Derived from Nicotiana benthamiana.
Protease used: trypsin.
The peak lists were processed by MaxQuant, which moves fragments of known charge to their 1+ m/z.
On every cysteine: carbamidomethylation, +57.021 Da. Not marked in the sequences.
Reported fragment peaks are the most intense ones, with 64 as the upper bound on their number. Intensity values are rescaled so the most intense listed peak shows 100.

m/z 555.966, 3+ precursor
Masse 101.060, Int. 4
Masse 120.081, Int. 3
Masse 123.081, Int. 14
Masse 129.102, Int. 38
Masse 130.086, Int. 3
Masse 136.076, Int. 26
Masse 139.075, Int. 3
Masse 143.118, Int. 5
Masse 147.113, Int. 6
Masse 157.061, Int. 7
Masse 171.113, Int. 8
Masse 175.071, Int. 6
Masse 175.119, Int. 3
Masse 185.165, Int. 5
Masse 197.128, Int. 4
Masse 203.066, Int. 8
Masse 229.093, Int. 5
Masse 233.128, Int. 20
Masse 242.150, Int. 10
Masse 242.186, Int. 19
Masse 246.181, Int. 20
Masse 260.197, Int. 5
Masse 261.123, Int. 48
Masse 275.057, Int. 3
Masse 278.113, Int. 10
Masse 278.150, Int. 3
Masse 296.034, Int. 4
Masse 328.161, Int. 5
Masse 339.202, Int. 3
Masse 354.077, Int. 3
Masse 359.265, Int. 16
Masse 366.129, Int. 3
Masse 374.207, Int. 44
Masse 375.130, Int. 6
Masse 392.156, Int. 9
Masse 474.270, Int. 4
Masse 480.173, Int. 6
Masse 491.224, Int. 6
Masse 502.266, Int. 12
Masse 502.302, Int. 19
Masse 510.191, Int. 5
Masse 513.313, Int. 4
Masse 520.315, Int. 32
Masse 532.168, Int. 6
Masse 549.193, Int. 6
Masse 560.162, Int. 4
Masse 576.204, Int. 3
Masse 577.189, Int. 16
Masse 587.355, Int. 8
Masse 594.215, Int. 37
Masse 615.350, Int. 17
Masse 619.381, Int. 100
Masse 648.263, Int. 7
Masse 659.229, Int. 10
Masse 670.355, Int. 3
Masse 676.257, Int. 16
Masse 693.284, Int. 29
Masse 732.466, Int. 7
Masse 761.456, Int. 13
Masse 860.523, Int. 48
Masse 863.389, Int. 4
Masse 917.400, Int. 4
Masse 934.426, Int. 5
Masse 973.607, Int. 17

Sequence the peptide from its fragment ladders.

The uncharged mass of the precursor at m/z 555.966 (3+) is 1664.876 Da.

y series, read from the C-terminus, starting from water plus a proton (19.018):
y2 246.181: +227.163 = maybe K + V; order not shown
y3 359.265: +113.084 = L/I
y5 619.381: +260.116 = maybe L/I + M(+15.99), or P + Y; order not shown
y6 732.466: +113.085 = L/I
y(n) 860.523: +128.057 = maybe Q, or A + G; order not shown
y(n) 973.607: +113.084 = L/I
Taking the last y ion from MH+ leaves 692.28 = a gap of unknown composition

b series, N-terminal residue first, counted from a proton (1.007):
b2 203.066: +202.059 = maybe A + M, or D + S; order not shown
b3 366.129: +163.063 = Y
b4 480.173: +114.044 = N
b5 594.215: +114.042 = N
b6 693.284: +99.069 = V
b8 863.389: +170.105 = maybe A + V, or G + L/I; order not shown
b9 934.426: +71.037 = A

Across the two ladders, b 863.389 to the complement of y 860.523: 57.02 = G

Putting the steps together: <gap 202.059>YNNVLGAL<gap 260.116>L<gap 227.163>. This is not a full sequence. Mass does not tell L from I, so L stands for either.

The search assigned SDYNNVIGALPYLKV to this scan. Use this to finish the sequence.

202.059 = SD (calculated 202.059)
260.116 = PY (calculated 260.116)
227.163 = KV (calculated 227.163)
Total: 1664.877 Da calculated, 1664.876 Da from the precursor.

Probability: 0.99
Matched peaks:
m/z 136.076: Imm-Y
m/z 143.118: int(IG-CO)
m/z 171.113: int(IG)
m/z 175.071: a2
m/z 203.066: b2
m/z 229.093: int(NN)
m/z 233.128: int(PY-CO)
m/z 242.150: int(IGA)
m/z 242.186: int(LK)
m/z 246.181: y2
m/z 261.123: int(PY)
m/z 278.113: int(YN)
m/z 328.161: int(NNV)
m/z 339.202: int(GALP)
m/z 359.265: y3
m/z 366.129: b3
m/z 374.207: int(LPY)
m/z 392.156: int(YNN)
m/z 480.173: b4
m/z 491.224: int(YNNV)
m/z 502.302: int(PYLK)
m/z 576.204: b5-H2O
m/z 577.189: b5-NH3
m/z 594.215: b5
m/z 619.381: y5
m/z 676.257: b6-NH3
m/z 693.284: b6
m/z 732.466: y6
m/z 860.523: y8
m/z 863.389: b8
m/z 917.400: b9-NH3
m/z 934.426: b9
m/z 973.607: y9